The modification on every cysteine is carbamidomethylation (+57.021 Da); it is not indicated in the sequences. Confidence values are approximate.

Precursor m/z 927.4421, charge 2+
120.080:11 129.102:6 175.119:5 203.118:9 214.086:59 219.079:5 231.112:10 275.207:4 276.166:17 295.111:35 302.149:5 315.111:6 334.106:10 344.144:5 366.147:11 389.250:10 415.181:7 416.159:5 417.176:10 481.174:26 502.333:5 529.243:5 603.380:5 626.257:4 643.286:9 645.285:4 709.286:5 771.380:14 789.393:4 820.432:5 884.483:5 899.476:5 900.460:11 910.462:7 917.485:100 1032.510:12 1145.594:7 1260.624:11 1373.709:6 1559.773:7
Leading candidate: FM(+15.99)ADIDLDPGCTLNKK, probability 99%
Precursor error: -0.1 ppm
Explained intensity: 77%
Backbone bonds with an ion: 12 of 15
Source protein: Threonine--tRNA ligase 1, cytoplasmic (TARS1, P26639)
Species: Homo sapiens
Peaks accounted for:
120.080 → Imm-F
129.102 → y1-H2O
219.079 → internal M(+15.99)A
231.112 → b2-CH4SO
275.207 → y2
295.111 → b2
302.149 → b3-CH4SO
315.111 → internal PGC
334.106 → internal M(+15.99)AD
344.144 → internal DID
366.147 → b3
389.250 → y3
415.181 → internal ADID
416.159 → internal PGCT
417.176 → b4-CH4SO
481.174 → b4
502.333 → y4
529.243 → internal PGCTL
603.380 → y5
643.286 → internal PGCTLN
645.285 → b6-CH4SO
709.286 → b6
771.380 → y14-H2O 2+
820.432 → y7
899.476 → y8-H2O
900.460 → y8-NH3
917.485 → y8
1032.510 → y9
1145.594 → y10
1260.624 → y11
1373.709 → y12
1559.773 → y14

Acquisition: The biological source of the sample is Homo sapiens. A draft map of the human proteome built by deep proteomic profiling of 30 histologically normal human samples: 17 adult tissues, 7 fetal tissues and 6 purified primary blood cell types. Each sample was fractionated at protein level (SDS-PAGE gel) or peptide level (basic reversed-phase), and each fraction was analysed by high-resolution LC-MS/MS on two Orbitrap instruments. Sample conditions: clinical group: histologically normal; time: fetal; material: testis; extract: basic reversed-phase peptide fractionation; method: basic reversed-phase fractionation, LTQ Orbitrap Elite; fraction: 29. Enzyme: trypsin. Fragmentation was carried out by HCD.